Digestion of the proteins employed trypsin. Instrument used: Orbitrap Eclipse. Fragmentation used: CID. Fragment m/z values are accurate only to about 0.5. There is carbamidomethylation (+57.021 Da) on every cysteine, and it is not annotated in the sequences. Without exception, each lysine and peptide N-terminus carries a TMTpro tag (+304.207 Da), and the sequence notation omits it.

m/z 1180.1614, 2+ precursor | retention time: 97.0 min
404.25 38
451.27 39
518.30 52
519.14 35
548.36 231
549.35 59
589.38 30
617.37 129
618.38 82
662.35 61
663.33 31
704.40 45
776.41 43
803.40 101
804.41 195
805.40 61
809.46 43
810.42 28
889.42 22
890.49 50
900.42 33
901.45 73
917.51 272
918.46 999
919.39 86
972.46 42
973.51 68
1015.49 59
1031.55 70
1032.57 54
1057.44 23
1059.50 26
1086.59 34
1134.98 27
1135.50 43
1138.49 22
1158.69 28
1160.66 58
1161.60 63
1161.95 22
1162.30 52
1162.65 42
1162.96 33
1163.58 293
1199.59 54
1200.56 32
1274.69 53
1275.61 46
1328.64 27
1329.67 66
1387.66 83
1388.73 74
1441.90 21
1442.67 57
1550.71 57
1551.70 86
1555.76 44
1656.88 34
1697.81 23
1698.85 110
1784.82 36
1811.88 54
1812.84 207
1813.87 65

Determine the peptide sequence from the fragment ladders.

From precursor m/z 1180.1614 and charge 2+, the neutral mass comes to 2358.308 Da.

y ladder as read from the C-terminus, with water plus a proton (19.018) as the base:
y1 451.27: +432.25 = K(+304.21)
y2 548.36: +97.09 = P
y3 662.35: +113.99 = N
y4 809.46: +147.11 = F
y5 972.46: +163.00 = Y
y7 1199.59: +227.13 = a mass that would fit A + R, or L/I + N, or Q + V
y8 1328.64: +129.05 = E
Remainder from the last y ion to MH+: 1030.68 = a stretch that the mass alone does not identify

We read the b series from the N-terminus, starting from a proton (1.007):
b(n) 704.40: +703.39 = a stretch that the mass alone does not identify
b(n) 805.40: +101.00 = T
b(n) 918.46: +113.06 = L/I
b(n) 1031.55: +113.09 = L/I
b(n) 1160.66: +129.11 = E
b(n) 1274.69: +114.03 = N
b(n) 1387.66: +112.97 = L/I
b(n) 1550.71: +163.05 = Y
b(n) 1697.81: +147.10 = F
b(n) 1811.88: +114.07 = N
Delta (MH+ - H2O - last b): 529.42 = a mass that would fit K(+304.21) + P

Sequence with mass gaps: [gap 703.39]TLLENLYFNPK. L is written for L/I.

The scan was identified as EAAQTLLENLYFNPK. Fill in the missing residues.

The gap of 703.39 is [TMTpro]-EAAQ, calculated 703.383.
Whole peptide: calculated 2358.308 Da, measured 2358.308.

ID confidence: 99%
Fragment matches: y1 = 451.27, y2 = 548.36, y2 iso1 = 549.35, y3 = 662.35, y3 iso1 = 663.33, b4 = 704.40, b5 = 805.40, y4 = 809.46, y4 iso1 = 810.42, a6 = 890.49, b6-H2O = 900.42, b6-NH3 = 901.45, b6 = 918.46, b6 iso1 = 919.39, y5 = 972.46, b7 = 1031.55, b7 iso1 = 1032.57, b8 = 1160.66, y7 = 1199.59, y7 iso1 = 1200.56, b9 = 1274.69, b9 iso1 = 1275.61, y8 = 1328.64, b10 = 1387.66, b10 iso1 = 1388.73, b11 = 1550.71, b12 = 1697.81, b13 = 1811.88